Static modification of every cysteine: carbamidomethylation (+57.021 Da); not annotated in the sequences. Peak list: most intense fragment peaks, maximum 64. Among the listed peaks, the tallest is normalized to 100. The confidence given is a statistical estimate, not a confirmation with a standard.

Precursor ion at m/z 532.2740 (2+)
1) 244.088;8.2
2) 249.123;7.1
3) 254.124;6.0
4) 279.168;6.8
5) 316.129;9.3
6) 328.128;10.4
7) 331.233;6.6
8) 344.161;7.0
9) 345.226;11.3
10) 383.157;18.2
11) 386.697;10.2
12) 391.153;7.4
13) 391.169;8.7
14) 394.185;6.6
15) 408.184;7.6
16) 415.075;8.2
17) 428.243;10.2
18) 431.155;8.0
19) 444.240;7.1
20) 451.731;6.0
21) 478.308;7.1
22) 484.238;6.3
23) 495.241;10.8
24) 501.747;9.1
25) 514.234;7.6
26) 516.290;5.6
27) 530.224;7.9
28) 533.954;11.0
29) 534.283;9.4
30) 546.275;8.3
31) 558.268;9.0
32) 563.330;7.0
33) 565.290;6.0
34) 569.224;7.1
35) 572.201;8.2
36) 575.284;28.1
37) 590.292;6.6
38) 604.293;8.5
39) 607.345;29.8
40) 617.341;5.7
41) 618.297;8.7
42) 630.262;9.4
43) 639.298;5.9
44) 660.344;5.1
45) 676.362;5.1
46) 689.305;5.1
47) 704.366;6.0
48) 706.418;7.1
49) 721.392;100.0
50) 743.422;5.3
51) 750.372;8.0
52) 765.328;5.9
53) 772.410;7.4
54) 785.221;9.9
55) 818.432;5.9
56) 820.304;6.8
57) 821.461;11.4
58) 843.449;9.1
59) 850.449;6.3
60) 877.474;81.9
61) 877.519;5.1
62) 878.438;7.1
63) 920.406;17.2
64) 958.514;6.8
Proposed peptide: DAGVNEFLAK [0.99]
Modifications: none | Elemental formula: C47H74N12O16 | Precursor error: -1.1 ppm | Matched intensity: 34% | Bonds covered: 6 of 9 | Taxon: Caulobacter vibrioides | Stretches of unproven order: D1-A2, L8-K10
Peaks accounted for:
1) 244.088;8.2 (b3)
2) 249.123;7.1 (?)
3) 254.124;6.0 (?)
4) 279.168;6.8 (?)
5) 316.129;9.3 (?)
6) 328.128;10.4 (?)
7) 331.233;6.6 (y3)
8) 344.161;7.0 (?)
9) 345.226;11.3 (?)
10) 383.157;18.2 (?)
11) 386.697;10.2 (?)
12) 391.153;7.4 (?)
13) 391.169;8.7 (?)
14) 394.185;6.6 (?)
15) 408.184;7.6 (?)
16) 415.075;8.2 (?)
17) 428.243;10.2 (?)
18) 431.155;8.0 (?)
19) 444.240;7.1 (?)
20) 451.731;6.0 (?)
21) 478.308;7.1 (y4)
22) 484.238;6.3 (?)
23) 495.241;10.8 (?)
24) 501.747;9.1 (?)
25) 514.234;7.6 (?)
26) 516.290;5.6 (?)
27) 530.224;7.9 (?)
28) 533.954;11.0 (?)
29) 534.283;9.4 (?)
30) 546.275;8.3 (?)
31) 558.268;9.0 (?)
32) 563.330;7.0 (?)
33) 565.290;6.0 (?)
34) 569.224;7.1 (b6-NH3)
35) 572.201;8.2 (?)
36) 575.284;28.1 (?)
37) 590.292;6.6 (?)
38) 604.293;8.5 (?)
39) 607.345;29.8 (y5)
40) 617.341;5.7 (?)
41) 618.297;8.7 (?)
42) 630.262;9.4 (?)
43) 639.298;5.9 (?)
44) 660.344;5.1 (?)
45) 676.362;5.1 (?)
46) 689.305;5.1 (?)
47) 704.366;6.0 (y6-NH3)
48) 706.418;7.1 (?)
49) 721.392;100.0 (y6)
50) 743.422;5.3 (?)
51) 750.372;8.0 (?)
52) 765.328;5.9 (?)
53) 772.410;7.4 (?)
54) 785.221;9.9 (?)
55) 818.432;5.9 (?)
56) 820.304;6.8 (?)
57) 821.461;11.4 (?)
58) 843.449;9.1 (?)
59) 850.449;6.3 (?)
60) 877.474;81.9 (y8)
61) 877.519;5.1 (?)
62) 878.438;7.1 (?)
63) 920.406;17.2 (?)
64) 958.514;6.8 (?)

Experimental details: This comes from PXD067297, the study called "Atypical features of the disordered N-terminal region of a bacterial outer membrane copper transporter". The sample was obtained from Caulobacter vibrioides NA1000. Experimental condition: strain: NA1000; medium: PYE. Digestion was done with trypsin. Instrument used: timsTOF Pro.